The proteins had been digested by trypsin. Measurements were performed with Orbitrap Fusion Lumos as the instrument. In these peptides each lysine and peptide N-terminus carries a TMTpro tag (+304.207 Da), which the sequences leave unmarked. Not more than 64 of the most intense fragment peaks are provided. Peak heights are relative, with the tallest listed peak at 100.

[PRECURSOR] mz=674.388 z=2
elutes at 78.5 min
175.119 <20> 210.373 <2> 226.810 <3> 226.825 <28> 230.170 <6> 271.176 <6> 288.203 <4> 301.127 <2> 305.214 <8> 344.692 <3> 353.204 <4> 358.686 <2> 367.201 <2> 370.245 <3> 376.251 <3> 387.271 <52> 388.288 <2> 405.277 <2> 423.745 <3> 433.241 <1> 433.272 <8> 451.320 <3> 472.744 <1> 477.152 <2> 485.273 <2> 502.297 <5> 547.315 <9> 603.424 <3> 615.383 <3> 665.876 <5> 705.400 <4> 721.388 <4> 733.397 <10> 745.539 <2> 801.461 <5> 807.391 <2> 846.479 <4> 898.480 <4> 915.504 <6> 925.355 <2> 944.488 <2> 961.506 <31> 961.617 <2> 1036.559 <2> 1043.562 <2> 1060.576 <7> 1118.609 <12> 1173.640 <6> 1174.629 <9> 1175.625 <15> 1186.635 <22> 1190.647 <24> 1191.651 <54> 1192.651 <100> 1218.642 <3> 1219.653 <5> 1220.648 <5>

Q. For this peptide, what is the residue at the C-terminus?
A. R, arginine.

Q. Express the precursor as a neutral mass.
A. Multiplying (m/z − 1.00728) by 2 gives a neutral mass of 1346.761 Da.

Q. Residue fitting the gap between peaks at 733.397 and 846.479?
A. Delta = 113.082; match: leucine or isoleucine (L/I) (residue mass 113.084).

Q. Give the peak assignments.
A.
175.119,y1+
271.176,y2-NH3+
288.203,y2+
305.214,intact tag
370.245,y3-NH3+
387.271,y3+
405.277,a1+
433.272,b1+
485.273,y4-NH3+
502.297,y4+
547.315,b2+
615.383,y5+
665.876,precursor-NH3++
705.400,a3+
733.397,b3+
801.461,y6+
846.479,b4+
898.480,y7-NH3+
915.504,y7+
944.488,b5-NH3+
961.506,b5+
1060.576,b6+

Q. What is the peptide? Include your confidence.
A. QNWLDVIR (99%)

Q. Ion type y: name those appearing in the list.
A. y1, y2, y3, y4, y5, y6 and y7.

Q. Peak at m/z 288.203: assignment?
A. At m/z 288.203: y2+, corresponding to the last 2 residues (IR), charge 1+.